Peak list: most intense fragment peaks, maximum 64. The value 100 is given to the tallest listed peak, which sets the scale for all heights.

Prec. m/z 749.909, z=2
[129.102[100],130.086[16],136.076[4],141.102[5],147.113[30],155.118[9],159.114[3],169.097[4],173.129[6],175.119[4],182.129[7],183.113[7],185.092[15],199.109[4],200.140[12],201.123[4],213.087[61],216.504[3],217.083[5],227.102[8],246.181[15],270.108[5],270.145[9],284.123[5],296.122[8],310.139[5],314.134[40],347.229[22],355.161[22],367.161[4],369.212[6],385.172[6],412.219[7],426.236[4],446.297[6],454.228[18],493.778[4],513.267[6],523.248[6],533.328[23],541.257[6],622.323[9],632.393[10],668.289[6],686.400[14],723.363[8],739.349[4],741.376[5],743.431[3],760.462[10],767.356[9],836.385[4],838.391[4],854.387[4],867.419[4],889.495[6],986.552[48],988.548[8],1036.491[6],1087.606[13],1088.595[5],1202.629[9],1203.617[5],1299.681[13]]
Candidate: KAPDTPEQVSVTVK [0.99]
Modified residues: none
Monoisotopic mass: 1497.8039 Da
Explained intensity: 65%
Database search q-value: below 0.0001
Neutral mass: 1497.803 Da
Order not fixed by the main ion series: K1-A2
Matched peaks: 129.10 y1-18 | 986.55 y9 | 314.13 PDT internal | 147.11 y1 | 533.33 y5 | 355.16 PEQ internal | 347.23 y3 | 454.23 PEQV internal | 130.09 y1-17 | 246.18 y2 | 1299.68 y12 | 1087.61 y10 | 200.14 b2 | 760.46 y7 | 632.39 y6 | 1202.63 y11 | 296.12 PDT-18 internal | 182.13 b2-18 | 183.11 b2-17 | 412.22 b4 | 668.29 PDTPEQ internal | 385.17 APDT internal | 889.50 y8 | 513.27 b5 | 1036.49 b10-17 | 446.30 y4 | 284.12 APD internal | 867.42 b8 | 493.78 y9^2+ | 743.43 y7-17

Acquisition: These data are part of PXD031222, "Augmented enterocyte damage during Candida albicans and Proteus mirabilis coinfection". Species in the dataset: Candida albicans and Proteus mirabilis HI4320. Sample conditions: strain: HI4320; medium: KBM cell culture medium; treatment: none (unconditioned medium); time: 5 h. The protease used was trypsin. The instrument in this experiment was Q Exactive HF.